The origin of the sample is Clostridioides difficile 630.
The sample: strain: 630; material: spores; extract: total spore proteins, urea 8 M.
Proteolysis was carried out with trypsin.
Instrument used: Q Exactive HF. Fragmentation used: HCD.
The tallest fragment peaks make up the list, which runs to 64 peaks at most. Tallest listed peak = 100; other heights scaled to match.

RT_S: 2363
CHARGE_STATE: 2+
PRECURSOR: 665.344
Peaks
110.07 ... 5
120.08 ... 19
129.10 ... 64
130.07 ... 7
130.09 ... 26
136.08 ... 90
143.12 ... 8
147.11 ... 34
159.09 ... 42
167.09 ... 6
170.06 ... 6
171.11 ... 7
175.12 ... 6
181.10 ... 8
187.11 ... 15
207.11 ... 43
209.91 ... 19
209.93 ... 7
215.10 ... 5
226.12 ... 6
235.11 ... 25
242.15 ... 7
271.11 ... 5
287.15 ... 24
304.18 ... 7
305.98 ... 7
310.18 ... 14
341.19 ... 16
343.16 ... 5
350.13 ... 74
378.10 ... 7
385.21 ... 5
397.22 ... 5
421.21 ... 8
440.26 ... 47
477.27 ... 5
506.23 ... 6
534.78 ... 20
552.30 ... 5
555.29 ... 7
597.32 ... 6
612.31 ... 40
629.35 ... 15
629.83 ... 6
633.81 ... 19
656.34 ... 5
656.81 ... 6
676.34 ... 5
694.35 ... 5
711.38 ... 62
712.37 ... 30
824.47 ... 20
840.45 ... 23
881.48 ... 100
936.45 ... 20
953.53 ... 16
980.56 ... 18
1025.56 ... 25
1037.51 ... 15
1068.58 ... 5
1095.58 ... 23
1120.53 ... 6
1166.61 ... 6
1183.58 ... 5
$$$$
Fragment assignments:
110.07	imm(H)
129.10	y(1)-H2O
130.09	y(1)-NH3
136.08	imm(Y)
143.12	int(GI-CO)
147.11	y(1)
171.11	int(GI)
187.11	int(DV-CO)
207.11	a(2)
215.10	int(DV)
235.11	b(2)
341.19	y(2)
343.16	int(ADVG)
350.13	b(3)
440.26	y(3)
506.23	b(5)
555.29	y(4)
612.31	y(5)
656.34	parent-H2O++
694.35	y(6)-NH3
711.38	y(6)
824.47	y(7)
881.48	y(8)
980.56	y(9)
1095.58	y(10)
1166.61	y(11)
1183.58	b(11)
Best hit: YADVGIVGDVH(+57.02)K (90%)
Chemical formula: C59H92N16O19
Theoretical neutral mass: 1328.6725 Da
Share of listed intensity explained: 63%
Bonds covered: 11 of 11
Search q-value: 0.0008
Taxon: Clostridioides difficile
Order taken from the database: none